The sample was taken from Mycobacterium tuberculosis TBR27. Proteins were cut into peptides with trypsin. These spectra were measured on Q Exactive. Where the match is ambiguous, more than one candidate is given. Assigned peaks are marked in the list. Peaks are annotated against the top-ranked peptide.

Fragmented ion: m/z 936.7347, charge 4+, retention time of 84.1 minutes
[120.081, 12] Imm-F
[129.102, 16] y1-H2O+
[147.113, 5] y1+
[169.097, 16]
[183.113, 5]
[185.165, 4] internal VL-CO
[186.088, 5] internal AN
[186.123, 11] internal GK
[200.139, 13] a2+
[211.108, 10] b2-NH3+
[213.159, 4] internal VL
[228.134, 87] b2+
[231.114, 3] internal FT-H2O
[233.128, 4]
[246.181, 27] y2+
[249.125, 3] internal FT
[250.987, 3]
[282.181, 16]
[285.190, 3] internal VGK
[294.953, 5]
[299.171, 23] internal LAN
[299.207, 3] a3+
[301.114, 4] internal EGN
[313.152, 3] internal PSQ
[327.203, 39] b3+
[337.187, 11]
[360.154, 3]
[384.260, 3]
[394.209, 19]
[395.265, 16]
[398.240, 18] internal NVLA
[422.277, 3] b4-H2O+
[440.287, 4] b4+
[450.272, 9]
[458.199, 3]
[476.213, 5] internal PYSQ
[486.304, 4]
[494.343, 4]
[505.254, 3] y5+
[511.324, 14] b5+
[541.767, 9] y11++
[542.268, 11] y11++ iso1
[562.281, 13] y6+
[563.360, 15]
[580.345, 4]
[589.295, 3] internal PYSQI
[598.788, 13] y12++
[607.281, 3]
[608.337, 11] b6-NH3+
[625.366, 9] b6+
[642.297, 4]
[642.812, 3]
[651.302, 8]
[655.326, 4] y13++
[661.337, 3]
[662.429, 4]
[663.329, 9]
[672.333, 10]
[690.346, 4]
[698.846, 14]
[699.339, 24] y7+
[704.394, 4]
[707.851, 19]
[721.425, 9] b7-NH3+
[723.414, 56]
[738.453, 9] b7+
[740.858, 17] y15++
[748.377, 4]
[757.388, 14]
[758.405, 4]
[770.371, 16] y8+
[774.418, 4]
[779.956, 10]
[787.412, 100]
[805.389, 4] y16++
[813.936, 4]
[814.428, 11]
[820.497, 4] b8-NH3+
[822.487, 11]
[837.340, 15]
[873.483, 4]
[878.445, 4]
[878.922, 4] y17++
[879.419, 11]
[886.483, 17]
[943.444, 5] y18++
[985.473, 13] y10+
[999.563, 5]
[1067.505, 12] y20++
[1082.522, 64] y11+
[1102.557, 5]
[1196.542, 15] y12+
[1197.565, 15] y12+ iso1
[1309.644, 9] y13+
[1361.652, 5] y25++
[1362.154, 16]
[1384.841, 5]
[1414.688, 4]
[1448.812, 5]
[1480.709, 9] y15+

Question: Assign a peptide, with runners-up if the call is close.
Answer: LNVLANIVGKPYSQIFTEFEGNLNPSQAHGSGDVK (near certain, 99%)